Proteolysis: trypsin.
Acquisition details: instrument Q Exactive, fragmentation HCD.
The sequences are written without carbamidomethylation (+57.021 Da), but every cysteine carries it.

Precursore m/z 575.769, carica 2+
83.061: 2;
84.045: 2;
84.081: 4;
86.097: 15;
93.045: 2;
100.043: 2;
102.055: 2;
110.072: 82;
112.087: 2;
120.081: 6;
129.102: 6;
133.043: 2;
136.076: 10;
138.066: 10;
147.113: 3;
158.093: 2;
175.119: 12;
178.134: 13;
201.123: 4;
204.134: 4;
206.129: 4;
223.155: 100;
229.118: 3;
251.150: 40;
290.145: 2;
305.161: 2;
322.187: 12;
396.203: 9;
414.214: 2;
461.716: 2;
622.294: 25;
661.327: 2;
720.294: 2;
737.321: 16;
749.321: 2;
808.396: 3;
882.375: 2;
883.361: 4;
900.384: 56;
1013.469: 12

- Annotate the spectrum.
  175.119 y(1) | 322.187 y(2) | 622.294 y(5) | 737.321 y(6) | 900.384 y(7) | 1013.469 y(8) | 251.150 b(2) | 414.214 b(3) | 158.093 y(1)-NH3 | 305.161 y(2)-NH3 | 720.294 y(6)-NH3 | 882.375 y(7)-H2O | 883.361 y(7)-NH3 | 396.203 b(3)-H2O | 223.155 a(2) | 84.045 E-H2O immonium | 86.097 L/I immonium | 102.055 E immonium | 110.072 H immonium | 112.087 R-NH3 immonium | 120.081 F immonium | 136.076 Y immonium

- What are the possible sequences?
  HIYN(deam)GNEFR
How sure: 98%
Alternatives: none close

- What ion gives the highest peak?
  The peak at m/z 223.155 belongs to a(2), i.e. the first 2 residues (HI), charge 1+, minus CO.

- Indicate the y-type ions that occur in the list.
  y1, y2, y5, y6, y7 and y8.